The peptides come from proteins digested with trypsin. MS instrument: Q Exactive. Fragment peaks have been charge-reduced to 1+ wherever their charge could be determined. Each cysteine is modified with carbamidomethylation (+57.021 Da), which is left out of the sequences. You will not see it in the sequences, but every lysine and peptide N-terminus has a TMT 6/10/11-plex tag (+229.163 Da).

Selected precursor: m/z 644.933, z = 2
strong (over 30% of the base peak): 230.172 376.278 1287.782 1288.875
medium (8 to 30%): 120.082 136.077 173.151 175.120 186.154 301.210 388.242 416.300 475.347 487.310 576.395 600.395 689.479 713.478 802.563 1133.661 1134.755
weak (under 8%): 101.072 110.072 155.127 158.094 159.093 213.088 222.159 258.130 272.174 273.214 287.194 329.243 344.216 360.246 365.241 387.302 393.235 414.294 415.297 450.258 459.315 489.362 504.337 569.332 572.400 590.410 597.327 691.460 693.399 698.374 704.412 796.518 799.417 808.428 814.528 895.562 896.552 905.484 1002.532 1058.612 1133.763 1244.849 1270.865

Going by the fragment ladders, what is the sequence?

The 2+ precursor at m/z 644.933 corresponds to a neutral mass of 1287.851 Da.

Stepping through the y ions from the C-terminus, beginning from water plus a proton (19.018):
y1 376.278: +357.260 = K(+229.16)
y2 475.347: +99.069 = V
y3 576.395: +101.048 = T
y4 689.479: +113.084 = L/I
y5 802.563: +113.084 = L/I
Last y ion to MH+: 486.30 = tentatively A + W, or R + T, after taking off the terminal +229.16, order unknown

Here is the b series, read from the N-terminus and starting from a proton (1.007):
b1 287.194: +286.187 = G with the terminal +229.16
b2 388.242: +101.048 = T
b3 487.310: +99.068 = V
b4 600.395: +113.085 = L/I
b5 713.478: +113.083 = L/I
b6 814.528: +101.050 = T
From the last b ion to the whole peptide (MH+ - H2O): 456.32 = tentatively K(+229.16) + V, order unknown

The matched sequence, GTVLITVK, has a theoretical mass of 1287.853 Da. Note that the steps do not separate L from I.

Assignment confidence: secure, 99%
Peak labels: 230.172 (cleaved tag); 287.194 (b1); 360.246 (a2); 376.278 (y1); 388.242 (b2); 459.315 (a3); 475.347 (y2); 487.310 (b3); 572.400 (a4); 576.395 (y3); 600.395 (b4); 689.479 (y4); 713.478 (b5); 796.518 (b6-H2O); 802.563 (y5); 814.528 (b6); 1288.875 (p)